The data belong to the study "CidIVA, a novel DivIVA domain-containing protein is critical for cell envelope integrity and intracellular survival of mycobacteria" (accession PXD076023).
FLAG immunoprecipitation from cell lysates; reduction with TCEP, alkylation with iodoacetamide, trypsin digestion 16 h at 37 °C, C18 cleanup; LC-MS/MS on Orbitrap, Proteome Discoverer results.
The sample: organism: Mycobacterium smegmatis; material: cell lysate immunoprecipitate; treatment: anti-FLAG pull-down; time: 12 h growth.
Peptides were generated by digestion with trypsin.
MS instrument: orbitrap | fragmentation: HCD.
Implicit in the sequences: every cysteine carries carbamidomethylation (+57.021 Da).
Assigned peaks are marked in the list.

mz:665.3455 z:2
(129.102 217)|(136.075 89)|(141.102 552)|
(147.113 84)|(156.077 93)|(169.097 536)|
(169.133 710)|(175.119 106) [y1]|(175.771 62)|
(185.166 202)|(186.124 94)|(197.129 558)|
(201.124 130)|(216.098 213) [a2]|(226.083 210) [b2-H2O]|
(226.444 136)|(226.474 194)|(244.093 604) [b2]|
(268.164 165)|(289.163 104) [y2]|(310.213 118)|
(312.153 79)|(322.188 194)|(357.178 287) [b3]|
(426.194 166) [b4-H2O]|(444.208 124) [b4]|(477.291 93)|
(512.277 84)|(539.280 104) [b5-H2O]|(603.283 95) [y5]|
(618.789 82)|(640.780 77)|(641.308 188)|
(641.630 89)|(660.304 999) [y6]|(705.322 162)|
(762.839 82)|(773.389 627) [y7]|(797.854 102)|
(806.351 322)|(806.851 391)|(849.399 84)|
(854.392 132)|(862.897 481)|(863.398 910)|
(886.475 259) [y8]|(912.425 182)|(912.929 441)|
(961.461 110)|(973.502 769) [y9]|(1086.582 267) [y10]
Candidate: NELSLIGANENR
Assignment confidence: 90%
Molecular formula: C54H92N18O21; Theoretical neutral mass: 1328.6684 Da; Residues whose order the peaks leave open: N1-E2, A8-E10